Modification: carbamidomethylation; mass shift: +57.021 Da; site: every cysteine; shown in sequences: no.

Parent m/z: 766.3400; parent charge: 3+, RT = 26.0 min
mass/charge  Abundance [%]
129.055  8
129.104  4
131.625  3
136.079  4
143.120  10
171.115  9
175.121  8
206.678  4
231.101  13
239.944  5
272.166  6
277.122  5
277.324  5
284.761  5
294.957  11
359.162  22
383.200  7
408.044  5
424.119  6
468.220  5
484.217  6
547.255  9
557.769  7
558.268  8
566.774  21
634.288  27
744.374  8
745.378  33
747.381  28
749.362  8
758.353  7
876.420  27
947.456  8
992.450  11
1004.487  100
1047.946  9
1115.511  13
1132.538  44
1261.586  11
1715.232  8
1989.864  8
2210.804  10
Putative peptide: (ac)-MATCMKAVTEQGAELSNEER, probable, 90%
Monoisotopic mass: 2296.0134 Da
Error: -6.6 ppm
Backbone bonds with an ion: 10 of 19
Protein's organism: Homo sapiens
Precursor neutral mass: 2295.998 Da
Matched peaks: y1 175.121; AVT internal 272.166; TEQ internal 359.162; b8 2+ 468.220; y4 547.255; y10-H2O 2+ 557.769; y10-H2O 2+ 13C 558.268; y10 2+ 566.774; y5 634.288; y6 747.381; y14-NH3 2+ 758.353; y7 876.420; y8 947.456; y9 1004.487; y10-NH3 1115.511; y10 1132.538; y11 1261.586

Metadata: The sample derives from Homo sapiens. Fragmentation method: HCD.